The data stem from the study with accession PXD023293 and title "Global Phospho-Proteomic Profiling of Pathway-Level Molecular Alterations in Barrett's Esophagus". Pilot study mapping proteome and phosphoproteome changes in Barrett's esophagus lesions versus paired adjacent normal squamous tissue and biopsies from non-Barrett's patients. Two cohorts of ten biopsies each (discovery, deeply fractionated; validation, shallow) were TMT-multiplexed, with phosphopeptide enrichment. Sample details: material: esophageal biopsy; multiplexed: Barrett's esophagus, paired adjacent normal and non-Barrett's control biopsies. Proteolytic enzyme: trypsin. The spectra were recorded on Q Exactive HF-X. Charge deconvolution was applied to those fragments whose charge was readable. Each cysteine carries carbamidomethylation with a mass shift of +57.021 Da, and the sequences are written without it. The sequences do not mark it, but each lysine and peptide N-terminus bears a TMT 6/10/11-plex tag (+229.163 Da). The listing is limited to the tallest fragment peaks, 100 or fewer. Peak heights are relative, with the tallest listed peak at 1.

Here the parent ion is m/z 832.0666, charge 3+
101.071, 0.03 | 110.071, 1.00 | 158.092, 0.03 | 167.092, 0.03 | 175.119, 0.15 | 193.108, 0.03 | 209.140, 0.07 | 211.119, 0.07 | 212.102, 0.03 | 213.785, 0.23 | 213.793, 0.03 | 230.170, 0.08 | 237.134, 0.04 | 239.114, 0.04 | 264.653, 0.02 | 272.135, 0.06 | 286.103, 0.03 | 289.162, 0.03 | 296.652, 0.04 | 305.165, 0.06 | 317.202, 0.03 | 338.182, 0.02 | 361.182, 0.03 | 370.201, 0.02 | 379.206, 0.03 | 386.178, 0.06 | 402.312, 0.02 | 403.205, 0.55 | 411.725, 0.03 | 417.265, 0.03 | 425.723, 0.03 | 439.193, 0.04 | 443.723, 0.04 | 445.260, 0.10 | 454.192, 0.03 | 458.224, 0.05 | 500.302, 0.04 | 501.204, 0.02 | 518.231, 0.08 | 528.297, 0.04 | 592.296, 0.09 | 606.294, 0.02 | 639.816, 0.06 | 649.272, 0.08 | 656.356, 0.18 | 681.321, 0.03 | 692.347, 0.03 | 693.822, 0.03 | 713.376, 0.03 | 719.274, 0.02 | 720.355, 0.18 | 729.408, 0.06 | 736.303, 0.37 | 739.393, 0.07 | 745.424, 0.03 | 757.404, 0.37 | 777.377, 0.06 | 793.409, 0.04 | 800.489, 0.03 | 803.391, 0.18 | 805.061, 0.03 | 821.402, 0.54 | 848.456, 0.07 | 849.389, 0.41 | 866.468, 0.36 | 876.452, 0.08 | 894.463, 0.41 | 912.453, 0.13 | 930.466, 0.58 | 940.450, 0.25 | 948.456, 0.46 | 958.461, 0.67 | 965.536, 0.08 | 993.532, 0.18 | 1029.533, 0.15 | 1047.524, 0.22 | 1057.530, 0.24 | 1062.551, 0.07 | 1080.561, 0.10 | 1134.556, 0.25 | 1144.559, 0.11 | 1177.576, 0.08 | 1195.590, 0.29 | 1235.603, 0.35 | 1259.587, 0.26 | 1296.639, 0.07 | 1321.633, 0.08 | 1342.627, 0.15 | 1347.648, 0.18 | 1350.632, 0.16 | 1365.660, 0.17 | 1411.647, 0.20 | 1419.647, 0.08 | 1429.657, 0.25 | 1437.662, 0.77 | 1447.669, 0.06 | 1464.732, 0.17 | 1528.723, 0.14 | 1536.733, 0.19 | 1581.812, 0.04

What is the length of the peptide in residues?
It contains 20 residues.

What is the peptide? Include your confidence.
- SQM[+15.9949]QTHVSDTSVVLSMDNNR | high

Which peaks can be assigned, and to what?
{"175.119": "y1", "289.162": "y2", "403.205": "y3", "518.231": "y4", "649.272": "y5", "736.303": "y6", "849.389": "y7", "948.456": "y8", "1047.524": "y9", "1134.556": "y10", "1235.603": "y11", "1350.632": "y12", "1437.662": "y13", "1536.733": "y14", "317.202": "b1", "445.260": "b2", "592.296": "b3", "720.355": "b4", "821.402": "b5", "958.461": "b6", "1057.530": "b7", "1144.559": "b8", "1259.587": "b9", "1447.669": "b11", "158.092": "y1-NH3", "272.135": "y2-NH3", "386.178": "y3-NH3", "501.204": "y4-NH3", "719.274": "y6-NH3", "1419.647": "y13-H2O", "528.297": "b3-CH4SO", "656.356": "b4-CH4SO", "757.404": "b5-CH4SO", "803.391": "b5-H2O", "894.463": "b6-CH4SO", "940.450": "b6-H2O", "993.532": "b7-CH4SO", "1080.561": "b8-CH4SO", "1195.590": "b9-CH4SO", "1296.639": "b10-CH4SO", "1342.627": "b10-H2O", "1429.657": "b11-H2O", "1528.723": "b12-H2O", "1581.812": "b13-CH4SO", "417.265": "a2", "793.409": "a5", "930.466": "a6", "1029.533": "a7", "209.140": "HV-CO internal", "211.119": "TH-CO internal", "237.134": "HV internal", "239.114": "TH internal", "338.182": "THV internal", "439.193": "HVSD internal", "101.071": "imm Q", "110.071": "imm H", "230.170": "tag ion"}